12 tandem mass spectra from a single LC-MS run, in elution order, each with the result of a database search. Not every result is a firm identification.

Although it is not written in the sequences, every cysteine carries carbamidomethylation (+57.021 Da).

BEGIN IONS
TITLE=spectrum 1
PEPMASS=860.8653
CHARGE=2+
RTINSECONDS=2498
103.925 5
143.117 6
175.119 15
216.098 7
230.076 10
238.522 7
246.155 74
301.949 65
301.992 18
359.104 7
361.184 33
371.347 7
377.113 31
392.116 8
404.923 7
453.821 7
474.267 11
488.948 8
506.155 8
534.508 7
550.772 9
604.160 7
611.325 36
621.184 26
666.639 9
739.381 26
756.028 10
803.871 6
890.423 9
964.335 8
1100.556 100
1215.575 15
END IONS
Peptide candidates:
1. N[Deamidated]NM[Oxidation]EDPTYQHIDAR, 65%
2. NN[Deamidated]M[Oxidation]EDPTYQHIDAR, 30%
The fragments leave the site open.
Explained peaks for the first candidate: 175.119 -> y(1) | 230.076 -> b(2) | 246.155 -> y(2) | 359.104 -> b(3)-H2O | 361.184 -> y(3) | 377.113 -> b(3) | 474.267 -> y(4) | 506.155 -> b(4) | 550.772 -> y(9)^2 | 604.160 -> b(5)-NH3 | 611.325 -> y(5) | 621.184 -> b(5) | 739.381 -> y(6) | 964.335 -> b(8)-H2O | 1100.556 -> y(9) | 1215.575 -> y(10)

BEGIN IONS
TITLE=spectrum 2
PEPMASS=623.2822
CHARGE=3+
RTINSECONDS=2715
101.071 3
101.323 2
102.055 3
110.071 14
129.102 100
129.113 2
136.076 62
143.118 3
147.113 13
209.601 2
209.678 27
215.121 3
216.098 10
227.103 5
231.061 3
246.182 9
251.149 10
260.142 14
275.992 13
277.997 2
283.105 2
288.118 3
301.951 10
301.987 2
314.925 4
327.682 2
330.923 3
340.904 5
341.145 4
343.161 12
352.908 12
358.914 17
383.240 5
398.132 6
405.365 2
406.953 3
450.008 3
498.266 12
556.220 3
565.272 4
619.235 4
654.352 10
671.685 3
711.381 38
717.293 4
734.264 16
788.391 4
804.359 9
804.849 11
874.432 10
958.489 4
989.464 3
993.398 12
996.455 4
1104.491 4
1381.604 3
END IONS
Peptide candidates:
1. MKPENYDDYGGVDHVK selected as M+1, 99%
Explained peaks: 102.055 -> immonium E | 110.071 -> immonium H | 129.102 -> y(1)-H2O | 136.076 -> immonium Y | 147.113 -> y(1) | 246.182 -> y(2) | 260.142 -> b(2) | 327.682 -> y(6)^2 | 341.145 -> int. PEN | 383.240 -> y(3) | 498.266 -> y(4) | 619.235 -> int. PENYD | 654.352 -> y(6) | 711.381 -> y(7) | 734.264 -> int. PENYDD | 804.359 -> y(14)^2 | 874.432 -> y(8) | 989.464 -> y(9) | 993.398 -> b(8) | 1104.491 -> y(10) | 1381.604 -> y(12)

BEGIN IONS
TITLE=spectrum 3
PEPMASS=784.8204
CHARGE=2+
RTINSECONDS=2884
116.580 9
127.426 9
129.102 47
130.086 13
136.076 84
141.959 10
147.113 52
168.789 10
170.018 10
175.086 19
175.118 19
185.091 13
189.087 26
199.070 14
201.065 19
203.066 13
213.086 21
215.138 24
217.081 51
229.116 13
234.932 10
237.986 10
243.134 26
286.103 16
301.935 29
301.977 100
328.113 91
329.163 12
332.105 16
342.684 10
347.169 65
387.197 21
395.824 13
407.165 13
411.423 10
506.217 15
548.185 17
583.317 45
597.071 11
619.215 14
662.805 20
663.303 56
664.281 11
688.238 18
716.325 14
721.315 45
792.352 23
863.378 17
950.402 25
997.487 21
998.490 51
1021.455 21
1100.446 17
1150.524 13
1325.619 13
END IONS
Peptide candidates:
1. DTSDEASAAGPSDW[Dioxidation]K, 85%
2. none of these, 15%
Explained peaks: 129.102 -> y(1)-H2O | 130.086 -> y(1)-NH3 | 147.113 -> y(1) | 189.087 -> a(2) | 199.070 -> b(2)-H2O | 217.081 -> b(2) | 286.103 -> b(3)-H2O | 332.105 -> int. SDE | 347.169 -> y(2)-H2O | 548.185 -> b(5) | 619.215 -> b(6) | 664.281 -> y(5) | 688.238 -> b(7)-H2O | 721.315 -> y(6) | 792.352 -> y(7) | 863.378 -> y(8) | 1021.455 -> y(10) | 1150.524 -> y(11)

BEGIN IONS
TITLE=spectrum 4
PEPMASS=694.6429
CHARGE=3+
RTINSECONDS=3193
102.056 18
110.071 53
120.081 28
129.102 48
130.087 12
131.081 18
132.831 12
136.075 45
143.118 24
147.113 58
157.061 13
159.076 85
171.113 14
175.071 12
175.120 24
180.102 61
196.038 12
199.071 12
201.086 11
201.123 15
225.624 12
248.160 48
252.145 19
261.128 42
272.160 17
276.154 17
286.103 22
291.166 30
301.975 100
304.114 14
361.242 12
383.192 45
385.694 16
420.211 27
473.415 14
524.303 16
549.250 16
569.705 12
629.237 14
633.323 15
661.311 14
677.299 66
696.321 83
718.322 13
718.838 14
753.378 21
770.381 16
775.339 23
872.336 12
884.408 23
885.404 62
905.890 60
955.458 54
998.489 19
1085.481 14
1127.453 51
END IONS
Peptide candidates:
1. TGLGGM[Oxidation]DN[Deamidated]GYTIDHNVESGK, 90%
Explained peaks: 102.056 -> immonium E | 110.071 -> immonium H | 129.102 -> y(1)-H2O | 130.087 -> y(1)-NH3 | 131.081 -> a(2) | 136.075 -> immonium Y | 147.113 -> y(1) | 159.076 -> b(2) | 272.160 -> b(3) | 291.166 -> y(3) | 385.694 -> y(7)^2 | 420.211 -> y(4) | 633.323 -> y(6) | 770.381 -> y(7) | 775.339 -> y(14)^2 | 885.404 -> y(8) | 905.890 -> y(17)^2 | 998.489 -> y(9)

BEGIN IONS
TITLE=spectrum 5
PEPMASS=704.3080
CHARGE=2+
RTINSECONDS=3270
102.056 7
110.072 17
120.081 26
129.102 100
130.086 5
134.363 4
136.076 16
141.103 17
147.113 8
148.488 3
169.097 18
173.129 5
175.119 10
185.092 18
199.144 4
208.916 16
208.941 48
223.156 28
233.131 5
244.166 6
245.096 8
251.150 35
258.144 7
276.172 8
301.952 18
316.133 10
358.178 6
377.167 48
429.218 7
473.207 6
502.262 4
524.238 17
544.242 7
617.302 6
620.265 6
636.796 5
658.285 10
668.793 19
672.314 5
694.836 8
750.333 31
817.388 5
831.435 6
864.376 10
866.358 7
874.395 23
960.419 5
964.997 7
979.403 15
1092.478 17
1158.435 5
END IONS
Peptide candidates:
1. APM[Oxidation]IDNPEFKDD, 99%
Explained peaks: 102.056 -> immonium E | 120.081 -> immonium F | 141.103 -> a(2) | 169.097 -> b(2) | 316.133 -> b(3) | 358.178 -> int. PM[Oxidation]I | 377.167 -> y(3) | 429.218 -> b(4) | 473.207 -> int. PM[Oxidation]ID | 524.238 -> y(4) | 544.242 -> b(5) | 620.265 -> y(10)^2 | 636.796 -> y(11)-CH4SO^2 | 658.285 -> b(6) | 668.793 -> y(11)^2 | 672.314 -> precursor-CH4SO^2 | 750.333 -> y(6) | 864.376 -> y(7) | 979.403 -> y(8) | 1092.478 -> y(9)

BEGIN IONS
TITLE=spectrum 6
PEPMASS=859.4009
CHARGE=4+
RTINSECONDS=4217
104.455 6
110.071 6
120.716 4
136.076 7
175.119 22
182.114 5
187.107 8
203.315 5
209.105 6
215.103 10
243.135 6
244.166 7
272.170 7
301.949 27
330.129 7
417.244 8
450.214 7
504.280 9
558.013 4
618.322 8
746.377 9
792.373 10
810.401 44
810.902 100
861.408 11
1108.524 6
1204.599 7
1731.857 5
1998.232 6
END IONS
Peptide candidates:
1. VDDADLNSYHSNRLPLN[Deamidated]GSLTSGSGDQNSELR selected as M+2, 60%
2. VDDADLN[Deamidated]SYHSNRLPLNGSLTSGSGDQNSELR selected as M+2, 10%
3. VDDADLNSYHSN[Deamidated]RLPLNGSLTSGSGDQNSELR selected as M+2, 10%
4. none of these, 20%
Explained peaks for the first candidate: 110.071 -> immonium H | 136.076 -> immonium Y | 175.119 -> y(1) | 187.107 -> a(2) | 215.103 -> b(2) | 330.129 -> b(3) | 417.244 -> y(3) | 504.280 -> y(4) | 618.322 -> y(5) | 746.377 -> y(6) | 861.408 -> y(7)

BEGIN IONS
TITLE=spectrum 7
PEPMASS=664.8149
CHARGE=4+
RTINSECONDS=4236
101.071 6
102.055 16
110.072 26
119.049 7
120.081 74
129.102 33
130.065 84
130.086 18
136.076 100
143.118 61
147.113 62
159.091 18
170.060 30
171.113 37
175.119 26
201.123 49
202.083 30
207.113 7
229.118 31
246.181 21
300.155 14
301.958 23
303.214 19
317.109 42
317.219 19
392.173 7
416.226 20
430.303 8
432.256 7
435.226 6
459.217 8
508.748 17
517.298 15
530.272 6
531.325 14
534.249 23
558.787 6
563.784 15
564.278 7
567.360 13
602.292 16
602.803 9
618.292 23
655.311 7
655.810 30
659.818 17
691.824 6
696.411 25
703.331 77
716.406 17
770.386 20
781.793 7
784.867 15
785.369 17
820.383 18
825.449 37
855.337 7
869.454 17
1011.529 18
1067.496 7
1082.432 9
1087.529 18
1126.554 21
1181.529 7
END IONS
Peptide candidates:
1. VEAYHGLVM[Oxidation]AYSDSGDDLNAVEKR selected as M+1, 99%
Explained peaks: 102.055 -> immonium E | 110.072 -> immonium H | 136.076 -> immonium Y | 175.119 -> y(1) | 201.123 -> a(2) | 229.118 -> b(2) | 300.155 -> b(3) | 303.214 -> y(2) | 432.256 -> y(3) | 435.226 -> b(8)^2 | 508.748 -> b(9)^2 | 530.272 -> y(9)^2 | 531.325 -> y(4) | 558.787 -> y(10)^2 | 659.818 -> y(12)^2 | 703.331 -> y(13)^2 | 716.406 -> y(6) | 770.386 -> b(7) | 784.867 -> y(14)^2 | 785.369 -> y(14)^2 M+1 | 820.383 -> y(15)^2 | 869.454 -> b(8) | 1087.529 -> b(10)

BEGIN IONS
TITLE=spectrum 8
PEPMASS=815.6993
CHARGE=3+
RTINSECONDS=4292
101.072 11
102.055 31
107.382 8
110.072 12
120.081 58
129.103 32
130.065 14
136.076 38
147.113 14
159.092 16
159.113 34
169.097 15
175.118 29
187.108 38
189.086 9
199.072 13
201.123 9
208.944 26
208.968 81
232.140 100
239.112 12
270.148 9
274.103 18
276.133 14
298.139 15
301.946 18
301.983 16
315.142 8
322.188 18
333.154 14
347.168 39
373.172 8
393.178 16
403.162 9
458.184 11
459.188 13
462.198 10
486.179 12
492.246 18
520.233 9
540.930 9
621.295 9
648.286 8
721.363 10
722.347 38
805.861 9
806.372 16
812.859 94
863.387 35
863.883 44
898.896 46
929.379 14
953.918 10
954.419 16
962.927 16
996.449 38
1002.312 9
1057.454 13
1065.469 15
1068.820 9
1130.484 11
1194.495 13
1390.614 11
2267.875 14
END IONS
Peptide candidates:
1. VSEGFQATPFWHQGHICDDGR selected as M+1, 98%
Explained peaks: 101.072 -> immonium Q | 102.055 -> immonium E | 110.072 -> immonium H | 120.081 -> immonium F | 159.092 -> immonium W | 159.113 -> a(2) | 169.097 -> b(2)-H2O | 175.118 -> y(1) | 187.108 -> b(2) | 232.140 -> y(2) | 274.103 -> int. SEG | 276.133 -> int. FQ | 298.139 -> b(3)-H2O | 333.154 -> int. GFQ | 347.168 -> y(3) | 373.172 -> b(4) | 462.198 -> y(4) | 492.246 -> a(5) | 520.233 -> b(5) | 812.859 -> y(13)^2 | 863.387 -> y(14)^2 | 863.883 -> y(14)^2 M+1 | 898.896 -> y(15)^2 | 929.379 -> y(8) | 953.918 -> y(16)-H2O^2 | 954.419 -> y(16)-NH3^2 | 962.927 -> y(16)^2 | 1057.454 -> y(9) | 1194.495 -> y(10)

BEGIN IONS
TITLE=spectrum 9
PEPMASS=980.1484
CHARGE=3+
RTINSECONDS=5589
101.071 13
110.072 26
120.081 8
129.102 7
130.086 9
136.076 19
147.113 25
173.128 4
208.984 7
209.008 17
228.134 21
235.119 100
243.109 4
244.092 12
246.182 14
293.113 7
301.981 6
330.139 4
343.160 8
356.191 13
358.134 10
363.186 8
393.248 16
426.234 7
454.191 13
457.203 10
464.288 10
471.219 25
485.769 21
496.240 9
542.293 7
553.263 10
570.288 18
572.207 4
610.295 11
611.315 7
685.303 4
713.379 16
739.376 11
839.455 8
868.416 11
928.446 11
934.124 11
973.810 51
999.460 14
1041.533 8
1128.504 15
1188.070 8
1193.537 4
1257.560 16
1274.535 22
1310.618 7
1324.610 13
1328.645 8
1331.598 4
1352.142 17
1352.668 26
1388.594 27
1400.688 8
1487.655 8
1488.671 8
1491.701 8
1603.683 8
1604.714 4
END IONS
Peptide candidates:
1. HPGTAVTTYIYELYNEDTRPGPVSEK selected as M+1, 90%
Explained peaks: 110.072 -> immonium H | 129.102 -> y(1)-H2O | 130.086 -> y(1)-NH3 | 136.076 -> immonium Y | 147.113 -> y(1) | 235.119 -> b(2) | 244.092 -> int. NE | 293.113 -> int. YE | 363.186 -> y(3) | 426.234 -> y(8)-H2O^2 | 485.769 -> y(9)^2 | 713.379 -> y(7) | 928.446 -> b(9) | 934.124 -> y(25)^3 | 973.810 -> precursor-H2O^3 | 1041.533 -> b(10) | 1188.070 -> y(20)^2 | 1310.618 -> y(12)-H2O | 1328.645 -> y(12) | 1352.142 -> y(24)^2 | 1400.688 -> y(25)^2 | 1491.701 -> y(13)

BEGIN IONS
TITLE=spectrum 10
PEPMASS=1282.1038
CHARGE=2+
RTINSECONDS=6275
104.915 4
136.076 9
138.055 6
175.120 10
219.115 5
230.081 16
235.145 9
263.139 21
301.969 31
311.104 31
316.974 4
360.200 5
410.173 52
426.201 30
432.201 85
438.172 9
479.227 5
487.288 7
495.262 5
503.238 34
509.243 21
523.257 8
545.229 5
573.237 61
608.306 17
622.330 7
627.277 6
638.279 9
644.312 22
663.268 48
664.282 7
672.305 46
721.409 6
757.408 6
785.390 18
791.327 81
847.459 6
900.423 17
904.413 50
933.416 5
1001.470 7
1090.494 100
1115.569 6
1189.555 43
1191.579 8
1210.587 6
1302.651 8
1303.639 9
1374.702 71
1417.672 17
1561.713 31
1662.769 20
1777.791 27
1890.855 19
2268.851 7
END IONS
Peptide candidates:
1. YVYM[Oxidation]VLDTGSDIVWLQCAPCR selected as M+1, 99%
Explained peaks: 136.076 -> immonium Y | 175.120 -> y(1) | 235.145 -> a(2) | 263.139 -> b(2) | 311.104 -> int. YM[Oxidation] | 410.173 -> int. VYM[Oxidation] | 426.201 -> b(3) | 432.201 -> y(3) | 503.238 -> y(4) | 509.243 -> b(4)-CH4SO | 523.257 -> int. YM[Oxidation]VL | 573.237 -> b(4) | 608.306 -> b(5)-CH4SO | 644.312 -> a(5) | 663.268 -> y(5) | 672.305 -> b(5) | 785.390 -> b(6) | 791.327 -> y(6) | 900.423 -> b(7) | 904.413 -> y(7) | 1001.470 -> b(8) | 1090.494 -> y(8) | 1189.555 -> y(9) | 1302.651 -> y(10) | 1417.672 -> y(11) | 1561.713 -> y(13) | 1662.769 -> y(14) | 1777.791 -> y(15)

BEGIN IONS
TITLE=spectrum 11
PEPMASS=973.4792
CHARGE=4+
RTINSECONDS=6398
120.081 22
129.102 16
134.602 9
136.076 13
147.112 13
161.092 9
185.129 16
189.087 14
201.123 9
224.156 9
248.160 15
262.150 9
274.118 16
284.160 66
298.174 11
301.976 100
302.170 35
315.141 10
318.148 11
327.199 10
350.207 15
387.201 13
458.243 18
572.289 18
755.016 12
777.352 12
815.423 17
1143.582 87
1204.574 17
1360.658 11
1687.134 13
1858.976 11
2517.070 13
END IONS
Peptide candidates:
1. STLLTM[Oxidation]LTGTHSEAASYEFTTLTCIPGVIHYNDTK selected as M+2, 60%
2. none of these, 40%
Explained peaks: 120.081 -> immonium F | 129.102 -> y(1)-H2O | 136.076 -> immonium Y | 147.112 -> y(1) | 161.092 -> a(2) | 189.087 -> b(2) | 248.160 -> y(2) | 284.160 -> b(3)-H2O | 302.170 -> b(3) | 572.289 -> y(10)^2 | 777.352 -> y(6) | 1143.582 -> y(10)

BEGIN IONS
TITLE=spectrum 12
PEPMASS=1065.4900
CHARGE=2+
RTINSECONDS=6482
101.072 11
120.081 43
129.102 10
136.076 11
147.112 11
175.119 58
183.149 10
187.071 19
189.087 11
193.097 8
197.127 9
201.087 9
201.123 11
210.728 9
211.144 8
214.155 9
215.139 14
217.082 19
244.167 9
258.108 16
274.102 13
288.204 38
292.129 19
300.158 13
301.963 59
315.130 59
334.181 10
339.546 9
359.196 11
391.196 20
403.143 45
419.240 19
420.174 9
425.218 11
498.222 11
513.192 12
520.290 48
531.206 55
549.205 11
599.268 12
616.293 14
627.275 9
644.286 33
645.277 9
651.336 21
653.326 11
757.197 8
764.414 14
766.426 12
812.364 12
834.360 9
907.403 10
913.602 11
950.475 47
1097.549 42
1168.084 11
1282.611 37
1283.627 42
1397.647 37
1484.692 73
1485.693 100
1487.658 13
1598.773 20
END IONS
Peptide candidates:
1. SEGEQISDGQFGELMTMIR selected as M+2, 99%
Explained peaks: 101.072 -> immonium Q | 120.081 -> immonium F | 175.119 -> y(1) | 187.071 -> int. EG | 189.087 -> a(2) | 201.123 -> int. IS | 217.082 -> b(2) | 258.108 -> int. EQ | 274.102 -> b(3) | 288.204 -> y(2) | 315.130 -> int. GEQ | 403.143 -> b(4) | 419.240 -> y(3) | 513.192 -> b(5)-H2O | 520.290 -> y(4) | 531.206 -> b(5) | 616.293 -> a(6) | 644.286 -> b(6) | 651.336 -> y(5) | 764.414 -> y(6) | 950.475 -> y(8) | 1097.549 -> y(9) | 1282.611 -> y(11) | 1397.647 -> y(12) | 1484.692 -> y(13) | 1485.693 -> y(13) M+1

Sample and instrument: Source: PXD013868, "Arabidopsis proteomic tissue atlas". Organism of origin: Arabidopsis thaliana. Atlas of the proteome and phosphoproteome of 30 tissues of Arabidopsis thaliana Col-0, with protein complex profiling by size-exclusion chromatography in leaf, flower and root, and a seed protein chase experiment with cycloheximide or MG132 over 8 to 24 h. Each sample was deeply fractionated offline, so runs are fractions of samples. Tissues homogenized, trypsin digested; full proteome fractionated by hydrophilic strong anion exchange (24 fractions), phosphopeptides IMAC-enriched and basic RP fractionated; native SEC (Superose 6, 80 fractions); DDA on Q Exactive HF. Recorded for this sample: strain: Columbia-0; genotype: wild type. Peptides were generated by digestion with trypsin. Measured on Q Exactive HF (HCD).